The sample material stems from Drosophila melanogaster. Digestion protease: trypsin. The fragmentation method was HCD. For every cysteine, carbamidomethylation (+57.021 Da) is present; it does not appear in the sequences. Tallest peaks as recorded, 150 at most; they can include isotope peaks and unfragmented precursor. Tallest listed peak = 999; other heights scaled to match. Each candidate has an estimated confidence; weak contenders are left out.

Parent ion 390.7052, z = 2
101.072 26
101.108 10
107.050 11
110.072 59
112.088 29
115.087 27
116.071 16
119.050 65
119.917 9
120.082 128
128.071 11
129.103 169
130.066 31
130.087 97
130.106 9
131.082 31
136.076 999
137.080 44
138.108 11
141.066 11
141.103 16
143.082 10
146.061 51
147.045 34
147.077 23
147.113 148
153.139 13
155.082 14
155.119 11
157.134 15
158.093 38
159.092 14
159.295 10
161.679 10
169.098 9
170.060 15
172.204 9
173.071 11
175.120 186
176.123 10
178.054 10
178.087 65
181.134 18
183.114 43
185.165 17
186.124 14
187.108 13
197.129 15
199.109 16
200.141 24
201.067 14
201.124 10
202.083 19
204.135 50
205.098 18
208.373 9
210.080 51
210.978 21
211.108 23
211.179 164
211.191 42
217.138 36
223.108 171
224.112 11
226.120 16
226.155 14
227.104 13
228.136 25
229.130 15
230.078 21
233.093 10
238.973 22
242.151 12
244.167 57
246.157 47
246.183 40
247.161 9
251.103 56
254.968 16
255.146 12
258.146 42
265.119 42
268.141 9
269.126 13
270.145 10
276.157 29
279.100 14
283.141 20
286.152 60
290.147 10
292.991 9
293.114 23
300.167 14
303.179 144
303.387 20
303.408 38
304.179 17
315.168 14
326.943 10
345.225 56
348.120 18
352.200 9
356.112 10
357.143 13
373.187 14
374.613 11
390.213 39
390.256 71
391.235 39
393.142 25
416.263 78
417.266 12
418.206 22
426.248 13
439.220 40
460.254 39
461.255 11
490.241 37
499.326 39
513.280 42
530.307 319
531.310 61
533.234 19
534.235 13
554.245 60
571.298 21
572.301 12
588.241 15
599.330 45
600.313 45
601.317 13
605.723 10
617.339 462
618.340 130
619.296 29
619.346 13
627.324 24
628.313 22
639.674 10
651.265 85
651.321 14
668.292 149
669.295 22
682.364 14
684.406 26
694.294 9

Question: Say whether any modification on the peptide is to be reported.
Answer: No, none.

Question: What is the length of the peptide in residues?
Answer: Number of residues: 7.

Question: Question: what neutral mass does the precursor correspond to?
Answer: It is 779.396 Da, since (m/z − 1.00728) × 2 gives that value.

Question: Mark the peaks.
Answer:
175.120 → y_1+
246.157 → y_2+
345.225 → y_3+
530.307 → y_5+
617.339 → y_6+
251.103 → b_2+
158.093 → y_1-NH3+
229.130 → y_2-NH3+
513.280 → y_5-NH3+
599.330 → y_6-H2O+
600.313 → y_6-NH3+
300.167 → y_6-H2O++
233.093 → b_2-H2O+
223.108 → a_2+
200.141 → internal-QV-CO
228.136 → internal-QV
101.072 → Q immonium
112.088 → R-NH3 immonium
136.076 → Y immonium
137.080 → Y immonium isotope
176.123 → y_1+ isotope
224.112 → a_2+ isotope
247.161 → y_2+ isotope
531.310 → y_5+ isotope
601.317 → y_6-NH3+ isotope
618.340 → y_6+ isotope
619.346 → y_6+ 2nd isotope

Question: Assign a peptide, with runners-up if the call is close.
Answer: YSGQVAR (probable)

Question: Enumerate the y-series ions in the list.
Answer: y1, y2, y3, y5 and y6.

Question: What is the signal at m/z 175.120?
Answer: That's y_1+ at m/z 175.120, in other words the last residue (R), charge 1+.